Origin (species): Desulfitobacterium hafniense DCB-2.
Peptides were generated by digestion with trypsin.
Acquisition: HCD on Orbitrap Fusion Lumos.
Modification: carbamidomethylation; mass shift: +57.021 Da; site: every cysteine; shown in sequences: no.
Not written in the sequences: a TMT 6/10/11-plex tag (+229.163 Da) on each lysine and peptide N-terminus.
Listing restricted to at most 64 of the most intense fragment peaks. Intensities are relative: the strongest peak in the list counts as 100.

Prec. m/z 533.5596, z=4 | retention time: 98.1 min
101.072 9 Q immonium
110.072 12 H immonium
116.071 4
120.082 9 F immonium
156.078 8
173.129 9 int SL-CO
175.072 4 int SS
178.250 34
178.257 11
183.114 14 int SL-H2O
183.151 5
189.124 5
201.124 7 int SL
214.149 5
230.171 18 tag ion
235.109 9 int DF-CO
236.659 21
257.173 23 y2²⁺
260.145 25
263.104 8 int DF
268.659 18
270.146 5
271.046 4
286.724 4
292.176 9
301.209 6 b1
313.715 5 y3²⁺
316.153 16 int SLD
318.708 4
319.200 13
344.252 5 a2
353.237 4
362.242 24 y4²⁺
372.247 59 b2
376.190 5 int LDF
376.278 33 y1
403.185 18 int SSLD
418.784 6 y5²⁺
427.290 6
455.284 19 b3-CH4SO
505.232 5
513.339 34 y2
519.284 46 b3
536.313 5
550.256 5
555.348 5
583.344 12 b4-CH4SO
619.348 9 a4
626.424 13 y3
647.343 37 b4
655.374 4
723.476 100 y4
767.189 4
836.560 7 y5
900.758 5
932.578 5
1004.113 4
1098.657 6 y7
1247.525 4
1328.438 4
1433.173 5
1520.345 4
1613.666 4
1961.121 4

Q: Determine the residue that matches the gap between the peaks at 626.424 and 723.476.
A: The match is proline (P): gap 97.052, residue mass 97.053.

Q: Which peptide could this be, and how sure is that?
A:
1) AAM[Oxidation]QVSSLDFIPLHK (prob. 99%)

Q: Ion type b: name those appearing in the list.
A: b1, b2, b3 and b4.

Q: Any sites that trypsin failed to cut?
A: Missed cleavages: none.

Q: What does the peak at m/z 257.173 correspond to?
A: The peak at m/z 257.173 is the ion y2²⁺, which here means the last 2 residues (HK), charge 2+.

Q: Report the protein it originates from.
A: DNA binding domain protein, excisionase family (Dhaf_4561, B8FWR4), residues 270 to 284.